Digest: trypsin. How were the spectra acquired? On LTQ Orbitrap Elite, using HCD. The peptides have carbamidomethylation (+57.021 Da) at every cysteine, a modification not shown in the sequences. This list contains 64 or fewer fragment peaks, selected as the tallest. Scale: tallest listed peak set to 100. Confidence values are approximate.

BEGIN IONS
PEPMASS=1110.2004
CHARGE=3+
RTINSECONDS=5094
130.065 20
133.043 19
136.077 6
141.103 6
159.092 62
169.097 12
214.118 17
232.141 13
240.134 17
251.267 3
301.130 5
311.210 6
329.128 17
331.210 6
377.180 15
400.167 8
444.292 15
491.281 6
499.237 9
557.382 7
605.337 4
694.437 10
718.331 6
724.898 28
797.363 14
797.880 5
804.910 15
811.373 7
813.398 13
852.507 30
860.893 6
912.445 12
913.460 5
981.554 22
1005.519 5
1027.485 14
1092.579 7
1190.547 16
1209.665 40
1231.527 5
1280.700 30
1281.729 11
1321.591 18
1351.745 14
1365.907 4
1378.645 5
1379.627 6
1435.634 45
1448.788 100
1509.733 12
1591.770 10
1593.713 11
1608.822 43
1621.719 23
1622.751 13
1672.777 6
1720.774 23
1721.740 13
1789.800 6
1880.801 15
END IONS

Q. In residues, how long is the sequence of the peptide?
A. It contains 30 residues.

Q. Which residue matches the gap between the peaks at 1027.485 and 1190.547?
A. Observed difference: 163.062. Matching residue: tyrosine (Y). Residue mass: 163.063.

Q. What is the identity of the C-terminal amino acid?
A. It is arginine (R).

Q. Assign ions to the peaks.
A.
imm(C(cam))	133.043
imm(Y)	136.077
int(PA-CO)	141.103
imm(W)	159.092
int(PA)	169.097
b2	214.118
y2	232.141
int(PAA)	240.134
int(GGW)	301.130
int(CPA)	329.128
y3	331.210
int(CPAA)	400.167
y4	444.292
y9++	491.281
y5	557.382
y11++	605.337
y6	694.437
b13++	718.331
y14++	724.898
y15++	804.910
b14++	811.373
b7	813.398
y8	852.507
b15++	860.893
b8	912.445
y9	981.554
b9	1027.485
y10-H2O	1092.579
b10	1190.547
y11	1209.665
y12	1280.700
b11	1321.591
y13	1351.745
b13	1435.634
y14	1448.788
y15-NH3	1591.770
a14	1593.713
y15	1608.822
b14	1621.719
b15	1720.774
b16	1880.801

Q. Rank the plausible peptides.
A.
1. VNFIGEH(ox)VDYMGGWVCPAAVEEGTHILVGR (prob. 98%)

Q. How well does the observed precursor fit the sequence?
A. The m/z calculates to 1110.2008, so the error is -0.3 ppm.

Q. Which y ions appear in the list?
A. y2, y3, y4, y5, y6, y8, y9, y11, y12, y13, y14 and y15.